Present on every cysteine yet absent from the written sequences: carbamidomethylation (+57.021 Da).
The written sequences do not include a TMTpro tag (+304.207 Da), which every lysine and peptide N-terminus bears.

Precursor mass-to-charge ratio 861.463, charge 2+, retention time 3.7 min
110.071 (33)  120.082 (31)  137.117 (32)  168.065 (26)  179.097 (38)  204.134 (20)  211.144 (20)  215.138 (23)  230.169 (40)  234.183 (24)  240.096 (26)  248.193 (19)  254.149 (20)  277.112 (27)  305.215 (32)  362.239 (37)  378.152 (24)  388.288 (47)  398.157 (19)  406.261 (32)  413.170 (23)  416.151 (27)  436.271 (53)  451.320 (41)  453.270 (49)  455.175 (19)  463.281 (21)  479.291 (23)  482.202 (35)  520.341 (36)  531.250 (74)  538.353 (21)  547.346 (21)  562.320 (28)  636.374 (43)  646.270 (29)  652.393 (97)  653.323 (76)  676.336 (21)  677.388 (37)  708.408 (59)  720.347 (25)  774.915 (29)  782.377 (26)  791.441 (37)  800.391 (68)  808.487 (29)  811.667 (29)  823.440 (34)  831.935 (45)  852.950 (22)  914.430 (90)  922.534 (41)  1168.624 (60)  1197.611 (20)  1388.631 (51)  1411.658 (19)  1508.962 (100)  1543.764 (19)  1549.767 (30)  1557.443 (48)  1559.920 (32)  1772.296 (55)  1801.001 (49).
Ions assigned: 451.320 [y1]; 538.353 [y2]; 652.393 [y3]; 808.487 [y5]; 922.534 [y6]; 406.261 [b1]; 653.323 [b3]; 800.391 [b4]; 914.430 [b5]; 520.341 [y2-H2O]; 782.377 [b4-H2O]; 852.950 [p-NH3^2]; 120.082 [Imm-F]; 305.215 [tag ion]
Sequence: TSCFNVGNSK
Certainty: confident, 99%
Explained intensity: 27%
Backbone bonds with an ion: 7 of 9
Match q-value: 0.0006
Protein's organism: Homo sapiens
Neutral mass: 1720.911 Da
Order not shown by the fragments: S2-C3, V6-G7

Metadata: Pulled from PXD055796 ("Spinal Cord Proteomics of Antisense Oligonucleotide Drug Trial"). Taxonomy: Homo sapiens. The sample: run type: fraction series; material: spinal cord tissue; extract: high-pH reversed-phase peptide fraction; fraction: 05. The sample was digested using trypsin. MS instrument: Orbitrap Astral | fragmentation: HCD.